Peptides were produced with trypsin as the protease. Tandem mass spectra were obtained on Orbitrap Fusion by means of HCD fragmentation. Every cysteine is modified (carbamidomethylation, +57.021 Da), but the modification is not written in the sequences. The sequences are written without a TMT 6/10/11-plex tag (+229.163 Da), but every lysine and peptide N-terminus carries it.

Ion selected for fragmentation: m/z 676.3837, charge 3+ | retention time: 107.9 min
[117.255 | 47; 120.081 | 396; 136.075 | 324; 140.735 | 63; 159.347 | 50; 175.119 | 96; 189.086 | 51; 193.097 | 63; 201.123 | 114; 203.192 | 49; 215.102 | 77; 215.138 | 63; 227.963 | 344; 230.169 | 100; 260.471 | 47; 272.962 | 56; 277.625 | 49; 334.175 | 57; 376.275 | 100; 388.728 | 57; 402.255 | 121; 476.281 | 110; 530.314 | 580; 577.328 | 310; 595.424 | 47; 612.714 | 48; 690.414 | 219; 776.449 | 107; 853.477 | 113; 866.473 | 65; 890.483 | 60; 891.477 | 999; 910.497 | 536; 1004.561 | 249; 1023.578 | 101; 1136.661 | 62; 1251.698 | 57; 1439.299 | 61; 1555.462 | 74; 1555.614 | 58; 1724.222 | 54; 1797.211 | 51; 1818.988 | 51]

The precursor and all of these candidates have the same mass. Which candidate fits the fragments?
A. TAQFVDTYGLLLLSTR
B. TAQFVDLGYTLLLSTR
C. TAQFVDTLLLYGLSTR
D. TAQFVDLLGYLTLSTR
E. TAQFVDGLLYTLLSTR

The answer is D. Ion matches (b and y): 8 for A, 10 for B, 8 for C, 14 for D and 10 for E.

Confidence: 0.99
Peaks accounted for: 891.477 b6, 530.314 b3, 910.497 y8, 120.081 imm(F), 136.075 imm(Y), 577.328 y5, 1004.561 b7, 690.414 y6, 402.255 b2, 201.123 internal-LS, 853.477 y7, 476.281 y4, 776.449 b5, 1023.578 y9, 230.169 cleaved tag, 175.119 y1, 215.102 internal-VD, 215.138 internal-LT, 1136.661 y10, 334.175 internal-LGY, 1251.698 y11, 189.086 internal-ST